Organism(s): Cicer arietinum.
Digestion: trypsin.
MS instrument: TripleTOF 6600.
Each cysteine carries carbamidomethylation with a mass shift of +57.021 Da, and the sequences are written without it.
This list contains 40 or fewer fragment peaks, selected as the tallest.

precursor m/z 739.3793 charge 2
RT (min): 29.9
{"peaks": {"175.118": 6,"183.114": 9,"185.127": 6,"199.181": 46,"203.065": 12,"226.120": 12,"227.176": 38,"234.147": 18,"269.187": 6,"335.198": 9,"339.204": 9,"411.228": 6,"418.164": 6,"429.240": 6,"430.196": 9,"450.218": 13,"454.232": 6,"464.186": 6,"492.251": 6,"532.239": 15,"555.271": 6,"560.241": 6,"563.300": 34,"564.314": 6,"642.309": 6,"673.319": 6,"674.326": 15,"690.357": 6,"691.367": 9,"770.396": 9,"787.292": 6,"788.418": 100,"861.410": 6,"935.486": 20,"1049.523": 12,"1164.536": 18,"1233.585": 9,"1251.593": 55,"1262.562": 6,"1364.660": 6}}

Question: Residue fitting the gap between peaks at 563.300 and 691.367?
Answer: Between the peaks lies a gap of 128.067, matching glutamine (Q), for which the residue mass is 128.059.

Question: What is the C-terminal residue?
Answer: Residue: lysine (K).

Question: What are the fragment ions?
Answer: y2 +SK at 234.147, y3 +T at 335.198, y4 +D at 450.218, y5 +L at 563.300, y6 +Q at 691.367, y7 +P at 788.418, y8 +F at 935.486, y9 +N at 1049.523, y10 +D at 1164.536, y11 +S at 1251.593, y12 +L at 1364.660, b2 +LL at 227.176, b4 +SD at 429.240, b6 +NF at 690.357, y6-NH3 at 674.326, y7-H2O at 770.396, y11-H2O at 1233.585, b4-H2O at 411.228, b6-NH3 at 673.319, a2 at 199.181, SD internal at 203.065, PQ internal at 226.120, PQL internal at 339.204, LSDN internal at 430.196, PQLD internal at 454.232, PQLDTS internal at 642.309

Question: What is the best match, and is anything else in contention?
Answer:
  LLSDNFPQLDTSK (prob. 99%)

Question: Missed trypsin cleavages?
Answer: None present.

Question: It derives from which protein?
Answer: S-formylglutathione hydrolase (LOC101495124, A0A1S2Y1U5), residues 143 to 155; the same sequence is also encoded elsewhere (other genes: 1).

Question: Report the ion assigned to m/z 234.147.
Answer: Peak m/z 234.147 -> y2: the last 2 residues (SK), charge 1+.